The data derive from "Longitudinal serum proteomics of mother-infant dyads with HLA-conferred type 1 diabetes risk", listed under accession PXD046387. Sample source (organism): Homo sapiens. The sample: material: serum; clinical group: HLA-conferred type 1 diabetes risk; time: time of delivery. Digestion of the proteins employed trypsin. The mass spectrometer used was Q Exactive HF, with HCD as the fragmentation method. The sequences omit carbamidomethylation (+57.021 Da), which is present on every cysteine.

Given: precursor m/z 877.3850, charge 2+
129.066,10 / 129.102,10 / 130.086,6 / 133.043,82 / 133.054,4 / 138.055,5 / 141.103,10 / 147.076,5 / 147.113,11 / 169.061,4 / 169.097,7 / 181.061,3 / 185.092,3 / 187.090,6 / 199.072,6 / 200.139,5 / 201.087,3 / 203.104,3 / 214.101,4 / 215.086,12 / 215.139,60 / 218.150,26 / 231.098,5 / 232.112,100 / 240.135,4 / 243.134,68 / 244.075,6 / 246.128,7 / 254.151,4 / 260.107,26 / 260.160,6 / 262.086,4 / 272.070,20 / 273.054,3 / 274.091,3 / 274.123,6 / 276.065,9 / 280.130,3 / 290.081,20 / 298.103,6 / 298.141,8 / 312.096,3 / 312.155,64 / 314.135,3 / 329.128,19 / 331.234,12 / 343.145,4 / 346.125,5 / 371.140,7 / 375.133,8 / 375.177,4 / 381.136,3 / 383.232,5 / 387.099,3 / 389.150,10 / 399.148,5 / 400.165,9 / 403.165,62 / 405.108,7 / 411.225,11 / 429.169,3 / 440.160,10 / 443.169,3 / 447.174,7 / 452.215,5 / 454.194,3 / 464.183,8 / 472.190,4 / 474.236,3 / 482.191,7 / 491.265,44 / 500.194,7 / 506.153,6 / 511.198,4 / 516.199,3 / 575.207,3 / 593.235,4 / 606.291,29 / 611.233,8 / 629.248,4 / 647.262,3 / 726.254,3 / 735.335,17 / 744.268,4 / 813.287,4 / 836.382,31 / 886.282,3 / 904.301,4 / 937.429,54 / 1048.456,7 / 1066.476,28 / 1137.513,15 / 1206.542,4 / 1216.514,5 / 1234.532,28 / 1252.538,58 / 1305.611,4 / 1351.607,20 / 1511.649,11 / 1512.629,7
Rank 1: IECVS[Formyl]AETTEDCIAK (prob. 90%)
Modifications: formylation on S5 | Formula: C70H116N18O30S2 | Precursor mass error: +0.5 ppm | Backbone bonds with an ion: 13 of 14 | Protein: Serotransferrin (TF, P02787) | Position in protein: 385-399 | Species: Homo sapiens | Precursor neutral mass: 1752.755 Da | Residues the ladder does not order: I1-E2
Annotated peaks: 129.102 = y1-H2O, 130.086 = y1-NH3, 133.043 = immonium C(cam), 147.113 = y1, 185.092 = TT-H2O internal, 200.139 = y2-H2O, 201.087 = AE internal, 203.104 = TT internal, 215.139 = a2, 218.150 = y2, 231.098 = ET internal, 232.112 = CV-CO internal, 243.134 = b2, 246.128 = CI-CO internal, 260.107 = CV internal, 262.086 = EC-CO internal, 272.070 = EC-H2O internal, 274.123 = CI internal, 276.065 = DC internal, 290.081 = EC internal, 331.234 = y3, 346.125 = TED internal, 371.140 = ECV-H2O internal, 375.133 = CVS[Formyl] internal, 387.099 = EDC-H2O internal, 389.150 = ECV internal, 403.165 = b3, 405.108 = EDC internal, 447.174 = TTED internal, 474.236 = y4-NH3, 491.265 = y4, 506.153 = TEDC internal, 606.291 = y5, 735.335 = y6, 836.382 = y7, 937.429 = y8, 1048.456 = y9-H2O, 1066.476 = y9, 1137.513 = y10, 1234.532 = y11-H2O, 1252.538 = y11, 1351.607 = y12, 1511.649 = y13